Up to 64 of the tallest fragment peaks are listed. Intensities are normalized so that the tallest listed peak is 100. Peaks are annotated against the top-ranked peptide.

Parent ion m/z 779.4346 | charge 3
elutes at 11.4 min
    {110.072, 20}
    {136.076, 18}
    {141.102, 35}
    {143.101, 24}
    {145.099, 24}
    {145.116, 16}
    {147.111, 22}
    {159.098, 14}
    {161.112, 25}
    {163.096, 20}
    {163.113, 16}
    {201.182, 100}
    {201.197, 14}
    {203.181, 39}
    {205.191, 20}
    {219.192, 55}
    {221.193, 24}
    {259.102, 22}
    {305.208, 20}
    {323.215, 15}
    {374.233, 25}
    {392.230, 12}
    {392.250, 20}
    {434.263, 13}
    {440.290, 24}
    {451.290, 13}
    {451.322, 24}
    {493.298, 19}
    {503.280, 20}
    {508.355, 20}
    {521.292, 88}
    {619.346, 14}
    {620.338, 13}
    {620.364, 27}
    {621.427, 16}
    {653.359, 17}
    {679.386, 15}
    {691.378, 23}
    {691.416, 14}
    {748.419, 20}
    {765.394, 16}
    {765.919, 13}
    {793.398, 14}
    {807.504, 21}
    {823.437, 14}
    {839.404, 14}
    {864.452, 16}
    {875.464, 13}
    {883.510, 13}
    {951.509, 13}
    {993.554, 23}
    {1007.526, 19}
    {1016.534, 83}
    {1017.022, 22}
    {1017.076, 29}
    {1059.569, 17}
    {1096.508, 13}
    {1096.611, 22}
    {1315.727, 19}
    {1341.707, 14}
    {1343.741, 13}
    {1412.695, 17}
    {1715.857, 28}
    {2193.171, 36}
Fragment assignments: 451.322 [y1 +K(itraq8)] | 621.427 [y3 +AV] | 807.504 [y5 +GE] | 1341.707 [y9] | 765.394 [b7²⁺] | 1715.857 [b9 +GE]
Hits:
  (itraq8)-K(itraq8)EEC(cam)RAM(ox)GEAVK(itraq8): 0.90
Theoretical neutral mass: 2335.2756 Da | Precursor error: +2.7 ppm | Share of listed intensity explained: 8% | Bond coverage: 4 of 11 | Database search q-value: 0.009 | Protein match: Terpene cyclase/mutase family member (Ahy_B05g074555, A0A444YZ80) | Residues: 68-79

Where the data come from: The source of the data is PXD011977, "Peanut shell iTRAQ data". The sample under study is from Arachis hypogaea. Conditions of this sample: run type: fraction series; material: shell; extract: high-pH reversed-phase peptide fraction; itraq channels: mixed treatment conditions. Cleaved with trypsin. MS used: TripleTOF 5600.